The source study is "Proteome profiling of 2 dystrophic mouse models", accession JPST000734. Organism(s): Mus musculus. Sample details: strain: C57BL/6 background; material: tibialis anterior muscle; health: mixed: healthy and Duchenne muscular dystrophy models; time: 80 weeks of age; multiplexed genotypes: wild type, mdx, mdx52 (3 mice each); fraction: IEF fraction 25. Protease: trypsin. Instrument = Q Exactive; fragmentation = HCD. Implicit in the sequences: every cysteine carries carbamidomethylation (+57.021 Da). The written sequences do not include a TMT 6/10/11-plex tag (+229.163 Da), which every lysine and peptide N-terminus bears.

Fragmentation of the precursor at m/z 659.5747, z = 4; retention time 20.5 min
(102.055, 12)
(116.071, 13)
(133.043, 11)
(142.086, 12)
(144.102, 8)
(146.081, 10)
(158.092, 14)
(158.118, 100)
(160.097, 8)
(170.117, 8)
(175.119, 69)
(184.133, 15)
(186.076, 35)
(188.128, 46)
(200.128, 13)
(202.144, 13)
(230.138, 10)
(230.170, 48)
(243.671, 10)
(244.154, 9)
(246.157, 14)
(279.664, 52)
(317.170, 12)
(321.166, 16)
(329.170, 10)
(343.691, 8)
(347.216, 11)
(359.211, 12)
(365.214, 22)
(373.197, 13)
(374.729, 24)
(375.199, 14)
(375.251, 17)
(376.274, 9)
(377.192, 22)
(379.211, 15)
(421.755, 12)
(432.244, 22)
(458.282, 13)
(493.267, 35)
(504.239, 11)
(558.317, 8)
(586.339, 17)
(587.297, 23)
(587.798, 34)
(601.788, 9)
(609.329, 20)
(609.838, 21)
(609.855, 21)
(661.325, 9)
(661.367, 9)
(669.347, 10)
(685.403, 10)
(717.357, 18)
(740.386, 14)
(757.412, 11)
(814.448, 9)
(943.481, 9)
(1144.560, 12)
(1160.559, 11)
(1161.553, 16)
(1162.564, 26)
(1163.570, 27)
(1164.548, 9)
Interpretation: RGDAGALDGCPTQEDDTKDR - strong
Chemical formula: C100[13C]8H177N31[15N]2O41S
Theoretical neutral mass: 2634.2710 Da
Precursor error: -0.5 ppm
Intensity explained: 32%
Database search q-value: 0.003
Protein match: AHNAK nucleoprotein 2 (Ahnak2, A0A7N9VR94)
Position in protein: 341-360
Species: Mus musculus
Annotation: 102.055 is imm. E, 133.043 is imm. C(cam), 158.092 is y(1)-NH3+, 175.119 is y(1)+, 230.170 is whole tag, 279.664 is b(3)++, 343.691 is b(5)++, 374.729 is y(4)++, 379.211 is b(6)++, 432.244 is y(5)++, 493.267 is b(8)++, 558.317 is b(3)+, 601.788 is b(10)++, 669.347 is b(5)-NH3+, 717.357 is y(10)++, 740.386 is b(6)-NH3+, 757.412 is b(6)+